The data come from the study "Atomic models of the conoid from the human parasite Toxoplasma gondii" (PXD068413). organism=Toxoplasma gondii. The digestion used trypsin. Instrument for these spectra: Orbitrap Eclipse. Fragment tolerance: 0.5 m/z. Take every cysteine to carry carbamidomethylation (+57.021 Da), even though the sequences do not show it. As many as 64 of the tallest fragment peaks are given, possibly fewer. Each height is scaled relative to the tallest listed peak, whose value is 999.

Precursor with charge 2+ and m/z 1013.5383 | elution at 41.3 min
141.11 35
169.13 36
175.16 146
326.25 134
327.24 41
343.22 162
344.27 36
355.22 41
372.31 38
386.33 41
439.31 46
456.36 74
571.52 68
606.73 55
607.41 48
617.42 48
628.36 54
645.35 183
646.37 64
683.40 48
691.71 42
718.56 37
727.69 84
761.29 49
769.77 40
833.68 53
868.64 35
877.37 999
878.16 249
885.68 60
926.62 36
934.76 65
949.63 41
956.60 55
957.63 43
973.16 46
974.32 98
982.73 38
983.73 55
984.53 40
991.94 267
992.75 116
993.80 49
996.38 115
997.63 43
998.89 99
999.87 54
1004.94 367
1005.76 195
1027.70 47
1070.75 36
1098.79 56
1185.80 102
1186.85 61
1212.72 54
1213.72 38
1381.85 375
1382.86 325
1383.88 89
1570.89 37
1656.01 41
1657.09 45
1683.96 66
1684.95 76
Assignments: 877.37 [y18^2]; 1381.85 [y15]; 1004.94 [prec-18^2]; 1382.86 [y15 M+1]; 645.35 [b6]; 343.22 [b4-18 or y3]; 175.16 [y1]; 326.25 [y3-17]; 1185.80 [y13]; 727.69 [y7 or b16-18^2]; 1684.95 [b18 M+1]; 456.36 [y4]; 1683.96 [b18]; 934.76 [y19^2]; 646.37 [b6 M+1]; 1186.85 [y13 M+1]; 885.68 [y9]; 1098.79 [y12]; 956.60 [y10]; 1212.72 [b13]; 628.36 [b6-17]; 617.42 [a6]; 1027.70 [y11]; 439.31 [y4-17]; 957.63 [y10 M+1]; 1656.01 [a18]; 1213.72 [b13 M+1]; 1570.89 [b17]; 141.11 [b2-18]
Leading candidate: GTDSQRPVSAAAASTAVLPAR - almost certain
Modified residues: none | Chemical formula: C84H144N28O30 | Error: +0.9 ppm | Explained intensity: 62% | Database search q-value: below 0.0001 | Source protein: Holocytochrome c-type synthase (TGME49_293390, A0A125YRJ4) | Residues: 138-158 | Taxon: Toxoplasma gondii | Residues the ladder does not order: G1-T2, S4-R6, P7-V8, S14-V17, P19-A20